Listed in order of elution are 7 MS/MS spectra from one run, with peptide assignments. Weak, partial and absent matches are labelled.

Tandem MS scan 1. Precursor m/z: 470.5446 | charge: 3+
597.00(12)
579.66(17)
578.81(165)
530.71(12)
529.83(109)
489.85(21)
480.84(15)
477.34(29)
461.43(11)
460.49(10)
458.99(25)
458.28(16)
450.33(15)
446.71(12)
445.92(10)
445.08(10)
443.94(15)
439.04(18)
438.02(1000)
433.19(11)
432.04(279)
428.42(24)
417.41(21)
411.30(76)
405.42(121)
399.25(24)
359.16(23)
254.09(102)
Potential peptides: {"RPGS(ph)VHRT(ph)PSR": 0.70, "RPGS(ph)VHRTPS(ph)R": 0.10, "RPGSVHRT(ph)PS(ph)R": 0.05}
Protein: Muscarinic acetylcholine receptor M1 (Chrm1, P12657)
Labelled peaks under the best match:
597.00(12) none
579.66(17) none
578.81(165) y9²⁺
530.71(12) none
529.83(109) y9-H3PO4²⁺
489.85(21) none
480.84(15) none
477.34(29) b8-H3PO4²⁺
461.43(11) none
460.49(10) none
458.99(25) none
458.28(16) none
450.33(15) none
446.71(12) none
445.92(10) none
445.08(10) none
443.94(15) none
439.04(18) none
438.02(1000) precursor-H3PO4³⁺
433.19(11) none
432.04(279) none
428.42(24) none
417.41(21) y6²⁺
411.30(76) none
405.42(121) none
399.25(24) none
359.16(23) y3
254.09(102) b2

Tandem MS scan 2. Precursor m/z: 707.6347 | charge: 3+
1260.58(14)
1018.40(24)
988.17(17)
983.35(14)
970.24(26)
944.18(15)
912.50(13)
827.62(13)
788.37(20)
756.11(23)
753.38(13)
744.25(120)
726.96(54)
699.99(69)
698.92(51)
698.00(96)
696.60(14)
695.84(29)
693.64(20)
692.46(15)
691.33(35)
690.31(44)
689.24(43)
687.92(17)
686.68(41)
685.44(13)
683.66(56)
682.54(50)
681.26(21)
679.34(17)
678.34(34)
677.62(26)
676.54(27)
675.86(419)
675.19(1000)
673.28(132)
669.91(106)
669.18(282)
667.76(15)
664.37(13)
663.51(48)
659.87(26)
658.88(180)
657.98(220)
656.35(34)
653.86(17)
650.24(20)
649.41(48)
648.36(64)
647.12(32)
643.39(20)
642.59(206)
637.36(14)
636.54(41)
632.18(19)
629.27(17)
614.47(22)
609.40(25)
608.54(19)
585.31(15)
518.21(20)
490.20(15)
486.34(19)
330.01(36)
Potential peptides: {"VRPNSDLSNS(ph)TGQS(ph)PHHK": 0.45, "VRPNSDLS(ph)NSTGQS(ph)PHHK": 0.25, "VRPNSDLSNST(ph)GQS(ph)PHHK": 0.10, "VRPNS(ph)DLSNSTGQS(ph)PHHK": 0.10}
Protein: MAP/microtubule affinity-regulating kinase 3 (Mark3, Q03141)
Labelled peaks under the best match:
1260.58(14) none
1018.40(24) none
988.17(17) none
983.35(14) none
970.24(26) none
944.18(15) none
912.50(13) none
827.62(13) none
788.37(20) none
756.11(23) none
753.38(13) none
744.25(120) none
726.96(54) y12²⁺
699.99(69) none
698.92(51) none
698.00(96) none
696.60(14) none
695.84(29) none
693.64(20) none
692.46(15) none
691.33(35) none
690.31(44) none
689.24(43) none
687.92(17) none
686.68(41) none
685.44(13) none
683.66(56) none
682.54(50) none
681.26(21) none
679.34(17) none
678.34(34) none
677.62(26) none
676.54(27) none
675.86(419) none
675.19(1000) precursor-H3PO4³⁺
673.28(132) none
669.91(106) b13-H3PO4²⁺
669.18(282) none
667.76(15) none
664.37(13) none
663.51(48) none
659.87(26) none
658.88(180) none
657.98(220) none
656.35(34) none
653.86(17) none
650.24(20) none
649.41(48) none
648.36(64) none
647.12(32) none
643.39(20) none
642.59(206) none
637.36(14) none
636.54(41) none
632.18(19) none
629.27(17) none
614.47(22) none
609.40(25) none
608.54(19) none
585.31(15) none
518.21(20) none
490.20(15) none
486.34(19) none
330.01(36) none

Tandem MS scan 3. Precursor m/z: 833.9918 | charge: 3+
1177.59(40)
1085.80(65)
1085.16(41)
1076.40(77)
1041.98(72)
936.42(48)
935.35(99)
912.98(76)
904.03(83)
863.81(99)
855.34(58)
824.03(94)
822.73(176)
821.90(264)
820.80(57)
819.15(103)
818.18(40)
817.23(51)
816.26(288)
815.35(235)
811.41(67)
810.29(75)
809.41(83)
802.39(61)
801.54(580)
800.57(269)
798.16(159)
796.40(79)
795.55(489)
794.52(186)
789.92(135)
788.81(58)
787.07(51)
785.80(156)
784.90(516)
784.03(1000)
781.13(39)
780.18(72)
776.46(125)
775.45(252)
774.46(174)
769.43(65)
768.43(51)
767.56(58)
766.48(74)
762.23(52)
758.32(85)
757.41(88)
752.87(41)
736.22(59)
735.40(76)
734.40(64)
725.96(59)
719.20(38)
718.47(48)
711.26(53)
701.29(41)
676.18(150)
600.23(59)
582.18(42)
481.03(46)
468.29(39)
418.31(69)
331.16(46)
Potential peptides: {"HT(ph)PNTSDNEGSDTEVC(cam)GSNSPSK": 0.40, "HTPNTSDNEGS(ph)DTEVC(cam)GSNSPSK": 0.20, "HTPNTS(ph)DNEGSDTEVC(cam)GSNSPSK": 0.15, "HTPNT(ph)SDNEGSDTEVC(cam)GSNSPSK": 0.10}
Labelled peaks under the best match:
1177.59(40) b22²⁺
1085.80(65) none
1085.16(41) b21-H3PO4²⁺
1076.40(77) b9
1041.98(72) b19²⁺
936.42(48) none
935.35(99) y9 or y18²⁺
912.98(76) b16²⁺
904.03(83) b16-H2O²⁺
863.81(99) b16-H3PO4²⁺
855.34(58) none
824.03(94) b15-H2O²⁺
822.73(176) none
821.90(264) none
820.80(57) none
819.15(103) none
818.18(40) none
817.23(51) b7-NH3 13C
816.26(288) b7-NH3
815.35(235) b7-H2O
811.41(67) none
810.29(75) none
809.41(83) none
802.39(61) none
801.54(580) precursor-H3PO4³⁺
800.57(269) none
798.16(159) none
796.40(79) none
795.55(489) none
794.52(186) none
789.92(135) none
788.81(58) none
787.07(51) none
785.80(156) none
784.90(516) none
784.03(1000) b15-H3PO4²⁺
781.13(39) none
780.18(72) none
776.46(125) none
775.45(252) none
774.46(174) b14-H2O²⁺
769.43(65) none
768.43(51) none
767.56(58) none
766.48(74) none
762.23(52) none
758.32(85) none
757.41(88) none
752.87(41) none
736.22(59) none
735.40(76) b7-H3PO4
734.40(64) b14-H3PO4²⁺
725.96(59) none
719.20(38) none
718.47(48) none
711.26(53) none
701.29(41) b6-NH3
676.18(150) y7
600.23(59) none
582.18(42) none
481.03(46) none
468.29(39) none
418.31(69) y4
331.16(46) y3

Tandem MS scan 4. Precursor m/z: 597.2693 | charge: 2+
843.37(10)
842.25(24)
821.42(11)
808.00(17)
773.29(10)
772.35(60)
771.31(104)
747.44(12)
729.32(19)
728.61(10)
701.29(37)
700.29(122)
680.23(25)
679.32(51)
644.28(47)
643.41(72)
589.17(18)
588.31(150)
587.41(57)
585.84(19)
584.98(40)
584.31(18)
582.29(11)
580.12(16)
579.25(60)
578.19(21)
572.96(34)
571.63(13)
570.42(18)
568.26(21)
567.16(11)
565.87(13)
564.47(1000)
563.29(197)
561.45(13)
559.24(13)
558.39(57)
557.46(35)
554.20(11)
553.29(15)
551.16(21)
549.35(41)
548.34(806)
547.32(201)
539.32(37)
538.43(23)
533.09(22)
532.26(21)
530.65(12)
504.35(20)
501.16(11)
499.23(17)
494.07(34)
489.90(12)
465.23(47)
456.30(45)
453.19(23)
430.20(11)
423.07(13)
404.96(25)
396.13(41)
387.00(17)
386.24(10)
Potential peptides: {"S(ph)PSAAGPSGGGLR": 0.85, "SPS(ph)AAGPSGGGLR": 0.10}
Share of listed intensity explained: 39%
Protein: Sphingosine 1-phosphate receptor 5 (S1pr5, Q91X56)
Order not shown by the fragments: S1-S3, P7-R13
Labelled peaks under the best match:
843.37(10) y10 13C
842.25(24) y10
821.42(11) none
808.00(17) none
773.29(10) none
772.35(60) y9 13C
771.31(104) y9
747.44(12) none
729.32(19) none
728.61(10) none
701.29(37) y8 13C
700.29(122) y8
680.23(25) none
679.32(51) none
644.28(47) none
643.41(72) y7
589.17(18) none
588.31(150) precursor-H2O²⁺
587.41(57) none
585.84(19) none
584.98(40) none
584.31(18) none
582.29(11) none
580.12(16) none
579.25(60) none
578.19(21) none
572.96(34) none
571.63(13) none
570.42(18) none
568.26(21) none
567.16(11) none
565.87(13) none
564.47(1000) none
563.29(197) none
561.45(13) none
559.24(13) none
558.39(57) none
557.46(35) none
554.20(11) none
553.29(15) none
551.16(21) b6
549.35(41) none
548.34(806) precursor-H3PO4²⁺
547.32(201) none
539.32(37) none
538.43(23) none
533.09(22) b6-H2O
532.26(21) none
530.65(12) none
504.35(20) none
501.16(11) none
499.23(17) none
494.07(34) b5
489.90(12) none
465.23(47) none
456.30(45) none
453.19(23) b6-H3PO4
430.20(11) none
423.07(13) none
404.96(25) b4-H2O
396.13(41) b5-H3PO4
387.00(17) none
386.24(10) none

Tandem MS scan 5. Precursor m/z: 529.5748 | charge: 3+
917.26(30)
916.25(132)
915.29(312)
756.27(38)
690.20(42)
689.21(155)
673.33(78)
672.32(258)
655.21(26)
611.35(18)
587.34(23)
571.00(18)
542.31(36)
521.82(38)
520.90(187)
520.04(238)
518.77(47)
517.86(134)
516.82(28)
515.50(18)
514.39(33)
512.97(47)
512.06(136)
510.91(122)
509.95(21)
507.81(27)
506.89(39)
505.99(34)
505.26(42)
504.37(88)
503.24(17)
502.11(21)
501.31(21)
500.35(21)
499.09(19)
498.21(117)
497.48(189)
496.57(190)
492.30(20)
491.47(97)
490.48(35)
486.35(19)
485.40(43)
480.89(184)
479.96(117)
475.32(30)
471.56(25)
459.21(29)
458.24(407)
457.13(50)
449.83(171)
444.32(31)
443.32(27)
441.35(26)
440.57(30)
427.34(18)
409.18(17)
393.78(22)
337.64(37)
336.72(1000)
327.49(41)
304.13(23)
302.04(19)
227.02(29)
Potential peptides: {"TPS(ph)PPEPEPAGTAQK": 0.50, "T(ph)PSPPEPEPAGTAQK": 0.40}
Protein: Breast carcinoma-amplified sequence 1 homolog (Bcas1, Q80YN3)
Labelled peaks under the best match:
917.26(30) none
916.25(132) b8 13C
915.29(312) b8
756.27(38) none
690.20(42) b6 13C
689.21(155) b6
673.33(78) y7 13C
672.32(258) y7
655.21(26) none
611.35(18) none
587.34(23) none
571.00(18) none
542.31(36) none
521.82(38) none
520.90(187) none
520.04(238) none
518.77(47) none
517.86(134) none
516.82(28) none
515.50(18) none
514.39(33) y10²⁺
512.97(47) none
512.06(136) none
510.91(122) none
509.95(21) none
507.81(27) none
506.89(39) none
505.99(34) none
505.26(42) none
504.37(88) y5
503.24(17) none
502.11(21) none
501.31(21) none
500.35(21) none
499.09(19) none
498.21(117) none
497.48(189) none
496.57(190) none
492.30(20) none
491.47(97) none
490.48(35) none
486.35(19) none
485.40(43) none
480.89(184) none
479.96(117) none
475.32(30) none
471.56(25) none
459.21(29) none
458.24(407) b8²⁺
457.13(50) none
449.83(171) y9²⁺
444.32(31) none
443.32(27) none
441.35(26) none
440.57(30) none
427.34(18) none
409.18(17) none
393.78(22) b7²⁺
337.64(37) none
336.72(1000) y7²⁺
327.49(41) none
304.13(23) none
302.04(19) none
227.02(29) none

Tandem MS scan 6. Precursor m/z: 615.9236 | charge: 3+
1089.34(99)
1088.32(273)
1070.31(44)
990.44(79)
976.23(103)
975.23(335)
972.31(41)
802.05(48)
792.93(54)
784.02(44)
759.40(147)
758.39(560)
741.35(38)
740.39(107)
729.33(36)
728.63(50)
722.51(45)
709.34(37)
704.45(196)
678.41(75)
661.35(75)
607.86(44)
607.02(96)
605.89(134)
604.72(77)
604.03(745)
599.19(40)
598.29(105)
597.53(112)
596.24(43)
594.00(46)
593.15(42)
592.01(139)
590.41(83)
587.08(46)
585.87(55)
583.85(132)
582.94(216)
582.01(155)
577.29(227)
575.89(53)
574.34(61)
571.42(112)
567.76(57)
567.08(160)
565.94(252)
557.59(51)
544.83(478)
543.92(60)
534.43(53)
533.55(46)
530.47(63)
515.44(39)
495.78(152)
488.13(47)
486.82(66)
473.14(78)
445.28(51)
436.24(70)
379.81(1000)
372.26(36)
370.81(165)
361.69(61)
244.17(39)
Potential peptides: {"TQS(ph)SSC(cam)EDLPSTTQPK": 0.30, "TQSS(ph)SC(cam)EDLPSTTQPK": 0.30, "TQSSS(ph)C(cam)EDLPSTTQPK": 0.20, "T(ph)QSSSC(cam)EDLPSTTQPK": 0.15}
Protein: Isoform 3 of Peripheral plasma membrane protein CASK (Cask, O70589-3)
Labelled peaks under the best match:
1089.34(99) b9 13C
1088.32(273) b9
1070.31(44) b9-H2O
990.44(79) b9-H3PO4
976.23(103) b8 13C
975.23(335) b8
972.31(41) none
802.05(48) none
792.93(54) none
784.02(44) none
759.40(147) y7 13C
758.39(560) y7
741.35(38) none
740.39(107) y7-H2O
729.33(36) none
728.63(50) none
722.51(45) none
709.34(37) none
704.45(196) none
678.41(75) none
661.35(75) y6
607.86(44) none
607.02(96) none
605.89(134) none
604.72(77) none
604.03(745) none
599.19(40) none
598.29(105) none
597.53(112) none
596.24(43) none
594.00(46) none
593.15(42) none
592.01(139) none
590.41(83) none
587.08(46) none
585.87(55) none
583.85(132) none
582.94(216) none
582.01(155) none
577.29(227) none
575.89(53) none
574.34(61) y5
571.42(112) none
567.76(57) none
567.08(160) none
565.94(252) none
557.59(51) none
544.83(478) b9²⁺
543.92(60) none
534.43(53) none
533.55(46) none
530.47(63) none
515.44(39) none
495.78(152) b9-H3PO4²⁺
488.13(47) b8²⁺
486.82(66) none
473.14(78) none
445.28(51) none
436.24(70) y8²⁺
379.81(1000) y7²⁺
372.26(36) y3
370.81(165) none
361.69(61) none
244.17(39) y2

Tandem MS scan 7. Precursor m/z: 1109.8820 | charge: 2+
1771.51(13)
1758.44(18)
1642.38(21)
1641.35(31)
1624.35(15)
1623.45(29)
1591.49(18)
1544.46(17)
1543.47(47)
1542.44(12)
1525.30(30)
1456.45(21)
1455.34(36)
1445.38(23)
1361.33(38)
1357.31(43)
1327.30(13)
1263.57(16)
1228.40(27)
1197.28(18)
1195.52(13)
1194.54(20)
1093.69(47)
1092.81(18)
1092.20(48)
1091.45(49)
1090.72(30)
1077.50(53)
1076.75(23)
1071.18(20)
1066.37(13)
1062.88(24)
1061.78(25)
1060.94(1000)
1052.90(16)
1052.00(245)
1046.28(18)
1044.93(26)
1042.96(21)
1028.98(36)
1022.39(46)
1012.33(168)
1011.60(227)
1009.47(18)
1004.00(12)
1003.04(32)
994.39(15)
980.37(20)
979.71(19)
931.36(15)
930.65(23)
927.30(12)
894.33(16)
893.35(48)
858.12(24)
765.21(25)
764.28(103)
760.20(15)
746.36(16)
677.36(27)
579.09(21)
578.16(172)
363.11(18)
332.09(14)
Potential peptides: {"M(ox)LAES(ph)DDS(ph)GDEESVSQTDK": 0.99}
Share of listed intensity explained: 57%
Protein: Oxysterol-binding protein 1 (Osbp, Q3B7Z2)
Order not shown by the fragments: M1-A3, E4-D7, S8-D10, S15-Q16, T17-K19
Labelled peaks:
1771.51(13) none
1758.44(18) none
1642.38(21) b14 13C
1641.35(31) b14
1624.35(15) b14-H2O 13C
1623.45(29) b14-H2O
1591.49(18) none
1544.46(17) b14-H3PO4 13C
1543.47(47) b14-H3PO4
1542.44(12) none
1525.30(30) b13-NH3
1456.45(21) b12 13C
1455.34(36) b12
1445.38(23) none
1361.33(38) y12
1357.31(43) b12-H3PO4
1327.30(13) none
1263.57(16) none
1228.40(27) b11-H3PO4
1197.28(18) none
1195.52(13) none
1194.54(20) none
1093.69(47) none
1092.81(18) none
1092.20(48) none
1091.45(49) none
1090.72(30) none
1077.50(53) none
1076.75(23) none
1071.18(20) none
1066.37(13) none
1062.88(24) none
1061.78(25) none
1060.94(1000) precursor-H3PO4²⁺
1052.90(16) none
1052.00(245) none
1046.28(18) none
1044.93(26) none
1042.96(21) none
1028.98(36) none
1022.39(46) y9
1012.33(168) none
1011.60(227) none
1009.47(18) none
1004.00(12) none
1003.04(32) none
994.39(15) none
980.37(20) none
979.71(19) none
931.36(15) none
930.65(23) none
927.30(12) b8-H3PO4
894.33(16) y8 13C
893.35(48) y8
858.12(24) b7
765.21(25) y7 13C
764.28(103) y7
760.20(15) b7-H3PO4
746.36(16) none
677.36(27) y6
579.09(21) y5 13C
578.16(172) y5
363.11(18) y3
332.09(14) b3

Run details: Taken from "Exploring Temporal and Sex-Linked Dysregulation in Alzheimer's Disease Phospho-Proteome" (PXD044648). Sample species: Mus musculus. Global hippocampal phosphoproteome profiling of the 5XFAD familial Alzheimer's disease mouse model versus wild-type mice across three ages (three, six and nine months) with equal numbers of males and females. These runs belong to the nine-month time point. Experimental condition: material: hippocampus; time: 9 months of age; extract: TiO2-enriched phosphopeptides. The proteins had been digested by trypsin. Recorded with CID fragmentation (instrument: LTQ Orbitrap Elite). Fragment m/z values are accurate only to about 0.5.